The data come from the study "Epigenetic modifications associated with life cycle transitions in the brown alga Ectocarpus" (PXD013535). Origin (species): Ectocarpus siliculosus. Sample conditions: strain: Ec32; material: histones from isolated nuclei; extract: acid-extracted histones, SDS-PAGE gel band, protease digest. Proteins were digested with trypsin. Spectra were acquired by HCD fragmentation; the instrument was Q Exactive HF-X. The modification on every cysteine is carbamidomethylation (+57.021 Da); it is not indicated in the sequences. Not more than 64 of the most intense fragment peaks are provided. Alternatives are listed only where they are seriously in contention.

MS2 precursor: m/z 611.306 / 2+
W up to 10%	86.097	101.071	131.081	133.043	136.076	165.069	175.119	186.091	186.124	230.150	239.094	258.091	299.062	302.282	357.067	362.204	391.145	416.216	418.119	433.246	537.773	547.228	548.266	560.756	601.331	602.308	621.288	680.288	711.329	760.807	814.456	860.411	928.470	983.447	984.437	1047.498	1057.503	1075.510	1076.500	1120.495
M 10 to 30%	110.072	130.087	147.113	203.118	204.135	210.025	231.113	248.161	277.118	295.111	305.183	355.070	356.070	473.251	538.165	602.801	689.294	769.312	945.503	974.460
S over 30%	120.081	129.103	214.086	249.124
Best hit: FEMGRPAANTK
Conf.: very strong
Formula: C52H84N16O16S | Monoisotopic mass: 1220.5972 Da | Intensity explained: 51% | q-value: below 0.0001 | Source protein: 40S ribosomal protein S8 (Esi_0108_0022, D7FHG3) | Location: 27-37 | Protein's organism: Ectocarpus siliculosus
Peak identities: F immonium = 120.081 | y_1-H2O = 129.103 | y_1-NH3 = 130.087 | y_1 = 147.113 | y_2-H2O = 230.150 | y_2 = 248.161 | a_2 = 249.124 | b_2 = 277.118 | y_3 = 362.204 | y_4-NH3 = 416.216 | y_4 = 433.246 | y_9²⁺ = 473.251 | y_10²⁺ = 537.773 | y_6 = 601.331 | precursor-H2O²⁺ = 602.308 | precursor-NH3²⁺ = 602.801 | b_5 = 621.288 | y_8 = 814.456 | b_8 = 860.411 | y_9-NH3 = 928.470 | y_9 = 945.503 | b_9 = 974.460 | b_10-H2O = 1057.503 | b_10 = 1075.510